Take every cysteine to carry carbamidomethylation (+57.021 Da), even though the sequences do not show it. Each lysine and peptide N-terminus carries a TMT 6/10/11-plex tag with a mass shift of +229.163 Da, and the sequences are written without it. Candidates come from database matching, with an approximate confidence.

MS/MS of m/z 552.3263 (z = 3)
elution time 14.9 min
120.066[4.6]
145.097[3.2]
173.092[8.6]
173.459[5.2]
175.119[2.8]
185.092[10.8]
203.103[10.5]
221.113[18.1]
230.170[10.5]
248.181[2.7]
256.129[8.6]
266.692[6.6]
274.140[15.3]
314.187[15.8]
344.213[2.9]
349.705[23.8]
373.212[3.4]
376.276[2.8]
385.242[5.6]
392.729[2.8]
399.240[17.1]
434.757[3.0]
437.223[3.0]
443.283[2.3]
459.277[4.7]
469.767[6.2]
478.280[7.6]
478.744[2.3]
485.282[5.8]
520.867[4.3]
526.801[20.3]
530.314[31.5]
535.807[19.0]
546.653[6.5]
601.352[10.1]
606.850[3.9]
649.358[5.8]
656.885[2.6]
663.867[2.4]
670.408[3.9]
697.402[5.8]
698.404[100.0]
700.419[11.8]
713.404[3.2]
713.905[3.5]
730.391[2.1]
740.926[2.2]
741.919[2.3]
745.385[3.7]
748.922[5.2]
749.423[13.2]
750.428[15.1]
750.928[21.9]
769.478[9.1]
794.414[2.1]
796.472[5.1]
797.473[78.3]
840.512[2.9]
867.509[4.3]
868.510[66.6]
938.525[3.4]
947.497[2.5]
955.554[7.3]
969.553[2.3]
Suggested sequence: NVSAVPGPGDRK
Est. probability: 0.99
Molecular formula: C66[13C]8H125N19[15N]2O21 | Calculated mass: 1653.9568 Da | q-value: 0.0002 | Source protein: Centrosome-associated protein ALMS1 (ALMS1, Q8TCU4) | Organism: Homo sapiens
Peak annotations: 230.170 cleaved tag | 266.692 y2++ | 344.213 b1+ | 376.276 y1+ | 392.729 y5-NH3++ | 443.283 b2+ | 469.767 y7-NH3++ | 478.280 y7++ | 530.314 b3+ | 546.653 precursor-NH3+++ | 601.352 b4+ | 606.850 y10++ | 700.419 b5+ | 769.478 a6+ | 797.473 b6+ | 938.525 y7-NH3+ | 955.554 y7+

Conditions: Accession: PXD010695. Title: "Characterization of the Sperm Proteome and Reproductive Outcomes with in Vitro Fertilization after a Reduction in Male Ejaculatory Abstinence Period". Taxonomy: Homo sapiens. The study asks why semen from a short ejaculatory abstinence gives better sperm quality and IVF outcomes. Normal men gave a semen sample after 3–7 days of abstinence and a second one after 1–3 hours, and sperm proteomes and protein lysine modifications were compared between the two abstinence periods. The sample: material: sperm from semen; clinical group: normal. Digestion was done with trypsin. Acquired on Orbitrap Fusion with HCD.